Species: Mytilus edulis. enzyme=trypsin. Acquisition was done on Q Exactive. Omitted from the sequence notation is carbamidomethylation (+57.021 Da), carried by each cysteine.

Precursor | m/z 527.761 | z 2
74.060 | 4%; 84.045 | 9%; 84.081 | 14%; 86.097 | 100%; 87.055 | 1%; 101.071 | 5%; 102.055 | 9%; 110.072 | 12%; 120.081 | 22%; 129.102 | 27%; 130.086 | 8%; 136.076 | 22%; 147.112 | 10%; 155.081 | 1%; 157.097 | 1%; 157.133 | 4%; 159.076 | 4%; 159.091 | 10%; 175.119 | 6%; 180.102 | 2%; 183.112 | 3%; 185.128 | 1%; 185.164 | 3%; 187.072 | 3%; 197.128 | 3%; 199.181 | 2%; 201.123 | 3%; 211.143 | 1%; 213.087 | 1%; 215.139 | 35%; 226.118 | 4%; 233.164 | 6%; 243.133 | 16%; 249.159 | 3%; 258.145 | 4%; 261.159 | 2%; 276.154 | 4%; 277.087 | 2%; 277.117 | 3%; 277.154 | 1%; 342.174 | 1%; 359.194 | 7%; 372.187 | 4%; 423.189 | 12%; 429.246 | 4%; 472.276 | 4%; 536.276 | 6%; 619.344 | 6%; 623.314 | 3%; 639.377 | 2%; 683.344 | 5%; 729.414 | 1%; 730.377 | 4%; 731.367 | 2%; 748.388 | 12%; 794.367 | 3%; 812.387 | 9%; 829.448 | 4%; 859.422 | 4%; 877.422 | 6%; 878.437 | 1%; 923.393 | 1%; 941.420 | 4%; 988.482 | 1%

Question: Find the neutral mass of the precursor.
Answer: The neutral mass is 1053.507 Da, from (m/z − 1.00728) × 2.

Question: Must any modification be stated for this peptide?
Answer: Yes, the peptide is modified: oxidation on M6.

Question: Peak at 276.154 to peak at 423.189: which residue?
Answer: The separation is 147.035, consistent with methionine (M) with oxidation at residue mass 147.035.

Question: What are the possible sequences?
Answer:
#1 LEEFLM[+15.9949]EK - high, 99%

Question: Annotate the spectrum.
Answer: [(84.05, "imm(E-H2O)"), (84.08, "imm(K-NH3)"), (86.10, "imm(L/I)"), (102.06, "imm(E)"), (120.08, "imm(F)"), (129.10, "y1-H2O+"), (130.09, "y1-NH3+"), (147.11, "y1+"), (215.14, "a2+"), (233.16, "int FL-CO"), (243.13, "b2+"), (258.15, "y2-H2O+"), (261.16, "int FL"), (276.15, "y2+"), (277.09, "int M[+15.9949]E"), (277.12, "int EF"), (342.17, "y5++"), (359.19, "y3-CH4SO+"), (423.19, "y3+"), (472.28, "y4-CH4SO+"), (536.28, "y4+"), (619.34, "y5-CH4SO+"), (683.34, "y5+"), (748.39, "y6-CH4SO+"), (794.37, "y6-H2O+"), (812.39, "y6+"), (877.42, "y7-CH4SO+"), (941.42, "y7+")]

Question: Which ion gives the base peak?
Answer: That's imm(L/I) at m/z 86.097, in other words the immonium ion of leucine or isoleucine.